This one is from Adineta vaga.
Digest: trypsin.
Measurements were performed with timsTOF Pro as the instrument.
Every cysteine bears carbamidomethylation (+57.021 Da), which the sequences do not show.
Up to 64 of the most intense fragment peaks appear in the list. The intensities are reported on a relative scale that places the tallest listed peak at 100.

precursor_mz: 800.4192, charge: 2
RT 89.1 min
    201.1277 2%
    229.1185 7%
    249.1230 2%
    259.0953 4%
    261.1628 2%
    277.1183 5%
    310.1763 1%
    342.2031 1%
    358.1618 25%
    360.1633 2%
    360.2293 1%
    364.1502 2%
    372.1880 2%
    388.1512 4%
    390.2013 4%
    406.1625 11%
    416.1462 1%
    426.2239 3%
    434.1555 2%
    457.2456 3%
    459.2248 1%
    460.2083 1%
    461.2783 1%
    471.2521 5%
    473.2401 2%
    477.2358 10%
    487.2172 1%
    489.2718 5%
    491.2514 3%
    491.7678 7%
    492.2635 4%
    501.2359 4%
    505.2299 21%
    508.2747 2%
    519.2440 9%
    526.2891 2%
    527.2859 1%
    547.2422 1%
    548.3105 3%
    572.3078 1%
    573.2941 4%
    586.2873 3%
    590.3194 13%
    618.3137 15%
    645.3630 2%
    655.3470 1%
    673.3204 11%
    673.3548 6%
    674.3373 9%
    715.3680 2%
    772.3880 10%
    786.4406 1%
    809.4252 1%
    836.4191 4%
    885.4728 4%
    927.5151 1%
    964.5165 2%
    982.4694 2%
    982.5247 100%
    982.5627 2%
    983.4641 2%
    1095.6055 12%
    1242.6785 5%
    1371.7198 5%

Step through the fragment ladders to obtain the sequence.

A neutral mass of 1598.824 Da follows from the precursor at m/z 800.4192 with charge 2+.

y ladder, read from the C-terminal end, beginning with water plus a proton (19.018):
y2 310.1763: +291.1585 = perhaps K + Y (order unknown)
y3 457.2456: +147.0693 = F
y4 586.2873: +129.0417 = E
y5 673.3204: +87.0331 = S
y6 772.3880: +99.0676 = V
y7 885.4728: +113.0848 = L/I
y8 982.5247: +97.0519 = P
y9 1095.6055: +113.0808 = L/I
y10 1242.6785: +147.0730 = F
y11 1371.7198: +129.0413 = E
Gap from the last y ion to MH+: 228.11 = perhaps D + L/I, or E + V, or M + P (order unknown)

b series (read from the N-terminus; start 1.007, a proton):
b2 229.1185: +228.1112 = perhaps D + L/I, or E + V, or M + P (order unknown)
b3 358.1618: +129.0433 = E
b4 505.2299: +147.0681 = F
b5 618.3137: +113.0838 = L/I
b6 715.3680: +97.0543 = P
b8 927.5151: +212.1471 = perhaps L/I + V (order unknown)

Together the steps give [gap 228.1112]EFLPLVSEF[gap 291.1585], with each open stretch written as its mass. Mass does not tell L from I, so L stands for either.

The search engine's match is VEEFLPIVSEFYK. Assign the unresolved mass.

228.1112: VE, 228.111 by calculation
291.1585: YK, 291.158 by calculation
Whole peptide: calculated 1598.823 Da, measured 1598.824.

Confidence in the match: near certain
Marked peaks: 229.1185 [b2+] | 249.1230 [EF-CO internal] | 277.1183 [EF internal] | 310.1763 [y2+] | 358.1618 [b3+] | 364.1502 [SEF internal] | 388.1512 [EEF-H2O internal] | 390.2013 [EFL internal] | 406.1625 [EEF internal] | 457.2456 [y3+] | 477.2358 [a4+] | 487.2172 [b4-H2O+] | 491.7678 [y8++] | 505.2299 [b4+] | 519.2440 [EEFL internal] | 526.2891 [PIVSE internal] | 548.3105 [y9++] | 586.2873 [y4+] | 590.3194 [a5+] | 618.3137 [b5+] | 673.3204 [y5+] | 673.3548 [PIVSEF internal] | 715.3680 [b6+] | 772.3880 [y6+] | 885.4728 [y7+] | 927.5151 [b8+] | 964.5165 [y8-H2O+] | 982.5247 [y8+] | 1095.6055 [y9+] | 1242.6785 [y10+] | 1371.7198 [y11+]